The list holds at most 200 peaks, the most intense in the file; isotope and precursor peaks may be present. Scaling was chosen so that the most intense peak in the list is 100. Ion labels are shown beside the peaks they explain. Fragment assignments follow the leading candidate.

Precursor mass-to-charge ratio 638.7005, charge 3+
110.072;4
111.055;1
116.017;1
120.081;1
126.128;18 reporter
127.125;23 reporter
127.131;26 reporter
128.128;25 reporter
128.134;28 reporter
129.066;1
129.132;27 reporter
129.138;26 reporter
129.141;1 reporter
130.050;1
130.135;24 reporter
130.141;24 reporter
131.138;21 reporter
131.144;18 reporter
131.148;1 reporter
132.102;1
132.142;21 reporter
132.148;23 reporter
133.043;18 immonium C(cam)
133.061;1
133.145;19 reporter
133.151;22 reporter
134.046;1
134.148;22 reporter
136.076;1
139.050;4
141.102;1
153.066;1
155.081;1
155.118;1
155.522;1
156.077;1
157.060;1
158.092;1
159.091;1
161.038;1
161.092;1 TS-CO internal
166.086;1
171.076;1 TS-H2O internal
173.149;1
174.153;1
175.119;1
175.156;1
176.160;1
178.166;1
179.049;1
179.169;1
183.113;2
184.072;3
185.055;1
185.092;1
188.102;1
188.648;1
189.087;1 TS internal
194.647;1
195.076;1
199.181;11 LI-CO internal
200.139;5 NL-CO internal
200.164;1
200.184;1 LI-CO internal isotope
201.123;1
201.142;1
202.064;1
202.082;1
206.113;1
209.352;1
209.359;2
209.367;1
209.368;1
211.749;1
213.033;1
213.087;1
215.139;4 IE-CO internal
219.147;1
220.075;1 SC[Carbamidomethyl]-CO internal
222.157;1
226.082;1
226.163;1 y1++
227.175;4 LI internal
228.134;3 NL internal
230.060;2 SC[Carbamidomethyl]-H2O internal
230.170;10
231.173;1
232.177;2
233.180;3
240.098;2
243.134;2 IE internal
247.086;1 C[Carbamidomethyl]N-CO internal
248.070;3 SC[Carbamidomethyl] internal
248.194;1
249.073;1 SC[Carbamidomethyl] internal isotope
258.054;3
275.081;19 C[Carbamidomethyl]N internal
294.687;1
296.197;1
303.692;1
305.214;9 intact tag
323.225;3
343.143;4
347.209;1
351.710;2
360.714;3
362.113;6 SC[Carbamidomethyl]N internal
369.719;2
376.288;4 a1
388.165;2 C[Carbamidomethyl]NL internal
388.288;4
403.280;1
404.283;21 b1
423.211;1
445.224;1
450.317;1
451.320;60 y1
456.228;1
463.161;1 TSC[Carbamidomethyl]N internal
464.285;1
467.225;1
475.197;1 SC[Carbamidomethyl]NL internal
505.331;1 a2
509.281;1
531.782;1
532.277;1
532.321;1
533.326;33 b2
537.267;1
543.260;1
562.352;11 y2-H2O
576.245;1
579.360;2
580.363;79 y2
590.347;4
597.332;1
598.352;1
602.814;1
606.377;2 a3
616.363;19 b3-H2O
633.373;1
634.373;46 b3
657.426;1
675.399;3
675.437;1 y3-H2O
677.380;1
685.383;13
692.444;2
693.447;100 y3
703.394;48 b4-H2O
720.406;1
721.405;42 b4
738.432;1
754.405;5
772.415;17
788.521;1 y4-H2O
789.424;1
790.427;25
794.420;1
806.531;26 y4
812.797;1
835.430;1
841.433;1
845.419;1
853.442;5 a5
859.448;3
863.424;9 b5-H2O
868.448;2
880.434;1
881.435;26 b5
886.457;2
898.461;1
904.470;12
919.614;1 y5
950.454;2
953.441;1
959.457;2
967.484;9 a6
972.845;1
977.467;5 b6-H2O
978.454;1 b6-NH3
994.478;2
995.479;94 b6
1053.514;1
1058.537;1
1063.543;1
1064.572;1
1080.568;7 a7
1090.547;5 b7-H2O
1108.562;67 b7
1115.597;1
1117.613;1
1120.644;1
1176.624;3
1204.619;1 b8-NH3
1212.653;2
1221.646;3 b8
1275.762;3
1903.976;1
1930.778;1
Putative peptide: [TMTpro]-VETSC[Carbamidomethyl]NLIIEK[TMTpro] (very high, 99%)
Modified residues: a TMTpro tag on the N-terminus, carbamidomethylation on C5 and a TMTpro tag on K11
Mass error: +0.4 ppm
Explained intensity: 84%
Cleavages seen: 10 of 10
Protein match: Titin (TTN, A0A9F5I8Y1)
Location: 2501-2511
Neutral mass: 1913.080 Da

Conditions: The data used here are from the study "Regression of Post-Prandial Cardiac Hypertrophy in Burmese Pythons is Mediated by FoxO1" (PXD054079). The biological material was derived from Python bivittatus. Sample details: material: heart ventricle tissue; mixed: pooled feeding timepoints (TMT multiplex). Protease used: trypsin. MS used: Q Exactive HF-X. Fragments with a clear isotope pattern were recalculated as singly charged ions.